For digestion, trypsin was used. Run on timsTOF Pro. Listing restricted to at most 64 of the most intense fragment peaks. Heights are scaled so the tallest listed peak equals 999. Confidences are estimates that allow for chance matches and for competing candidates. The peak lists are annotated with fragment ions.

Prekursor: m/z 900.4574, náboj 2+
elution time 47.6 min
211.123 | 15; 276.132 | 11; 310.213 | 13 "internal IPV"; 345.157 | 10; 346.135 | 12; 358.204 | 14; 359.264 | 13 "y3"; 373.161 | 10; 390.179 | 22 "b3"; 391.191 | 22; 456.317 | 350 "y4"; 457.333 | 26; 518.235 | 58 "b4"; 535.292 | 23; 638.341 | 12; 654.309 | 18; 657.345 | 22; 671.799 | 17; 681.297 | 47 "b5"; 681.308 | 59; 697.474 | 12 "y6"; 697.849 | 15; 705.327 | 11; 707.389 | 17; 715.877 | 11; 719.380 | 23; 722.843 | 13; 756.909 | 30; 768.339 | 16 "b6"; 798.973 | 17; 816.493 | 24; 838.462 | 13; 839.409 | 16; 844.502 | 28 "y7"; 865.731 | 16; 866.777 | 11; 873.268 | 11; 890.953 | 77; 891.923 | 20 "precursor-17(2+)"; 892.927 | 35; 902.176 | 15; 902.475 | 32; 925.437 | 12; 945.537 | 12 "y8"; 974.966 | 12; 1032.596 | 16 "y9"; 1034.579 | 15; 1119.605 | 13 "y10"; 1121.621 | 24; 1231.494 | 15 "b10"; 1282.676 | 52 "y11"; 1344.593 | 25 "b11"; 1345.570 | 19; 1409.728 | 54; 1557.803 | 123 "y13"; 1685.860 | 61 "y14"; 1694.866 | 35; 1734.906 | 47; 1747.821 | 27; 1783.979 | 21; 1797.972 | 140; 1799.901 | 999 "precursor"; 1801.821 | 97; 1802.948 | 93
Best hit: NQFQYSSTM[Oxidation]QIPVLK (0.99)
Modified residues: oxidation on M9 | Chemical formula: C80H126N20O25S | Precursor error: +4.4 ppm | Intensity explained: 60% | Backbone bonds with an ion: 12 of 14 | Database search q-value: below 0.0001 | Measured neutral mass: 1798.900 Da | Order not fixed by the main ion series: V13-K15